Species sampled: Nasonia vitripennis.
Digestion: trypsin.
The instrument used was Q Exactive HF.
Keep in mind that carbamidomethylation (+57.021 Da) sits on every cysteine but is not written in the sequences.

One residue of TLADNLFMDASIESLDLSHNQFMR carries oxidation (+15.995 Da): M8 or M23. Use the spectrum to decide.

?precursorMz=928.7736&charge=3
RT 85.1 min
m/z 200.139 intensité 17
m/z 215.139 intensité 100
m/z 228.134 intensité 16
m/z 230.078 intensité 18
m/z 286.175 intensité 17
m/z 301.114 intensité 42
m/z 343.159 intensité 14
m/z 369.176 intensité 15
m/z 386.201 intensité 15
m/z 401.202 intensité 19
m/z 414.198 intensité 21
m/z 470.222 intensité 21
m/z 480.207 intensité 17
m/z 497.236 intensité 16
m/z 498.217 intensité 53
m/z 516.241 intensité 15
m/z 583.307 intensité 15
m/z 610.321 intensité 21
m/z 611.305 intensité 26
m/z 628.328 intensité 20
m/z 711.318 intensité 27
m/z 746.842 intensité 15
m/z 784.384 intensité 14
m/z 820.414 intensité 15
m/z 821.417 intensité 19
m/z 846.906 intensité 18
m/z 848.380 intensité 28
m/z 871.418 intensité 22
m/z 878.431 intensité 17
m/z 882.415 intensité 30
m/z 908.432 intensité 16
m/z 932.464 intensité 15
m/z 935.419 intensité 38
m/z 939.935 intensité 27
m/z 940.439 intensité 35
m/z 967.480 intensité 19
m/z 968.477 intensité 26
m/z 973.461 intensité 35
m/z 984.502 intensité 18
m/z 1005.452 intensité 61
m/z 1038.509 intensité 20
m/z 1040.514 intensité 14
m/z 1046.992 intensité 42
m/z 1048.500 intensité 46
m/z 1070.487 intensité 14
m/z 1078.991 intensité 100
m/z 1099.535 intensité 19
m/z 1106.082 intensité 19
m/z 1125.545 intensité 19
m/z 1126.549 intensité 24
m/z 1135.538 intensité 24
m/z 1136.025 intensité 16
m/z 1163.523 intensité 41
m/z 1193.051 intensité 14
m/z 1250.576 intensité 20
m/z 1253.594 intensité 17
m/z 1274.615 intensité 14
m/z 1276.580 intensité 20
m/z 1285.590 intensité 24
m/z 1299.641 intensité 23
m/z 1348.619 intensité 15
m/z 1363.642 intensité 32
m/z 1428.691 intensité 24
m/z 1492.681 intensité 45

The assignment to M23 agrees with y8 at 1048.500, y9 at 1163.523 and y12 at 1492.681, while the assignment to M8 does not. The modified site is M23, giving TLADNLFMDASIESLDLSHNQFM[+15.9949]R.

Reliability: 99%
Assigned peaks: int. NL-CO 200.139; b2 215.139; int. NL 228.134; int. DN 230.078; b3 286.175; int. ADN 301.114; int. DNL 343.159; b4 401.202; int. LADN 414.198; b5-H2O 497.236; b5-NH3 498.217; y8-NH3++ 516.241; b6-H2O 610.321; b6-NH3 611.305; b6 628.328; y5 711.318; y12++ 746.842; y6-CH4SO 784.384; y14++ 846.906; y6 848.380; y7-CH4SO 871.418; y15++ 882.415; y7 935.419; y16++ 939.935; y16++ 13C 940.439; y17-CH4SO++ 973.461; y8-CH4SO 984.502; y17++ 1005.452; y18-CH4SO++ 1046.992; y8 1048.500; y18-NH3++ 1070.487; y18++ 1078.991; y19++ 1135.538; y9 1163.523; b12-H2O 1274.615; y22-H2O++ 1276.580; y22++ 1285.590; y11-CH4SO 1299.641; y11 1363.642; y12-CH4SO 1428.691; y12 1492.681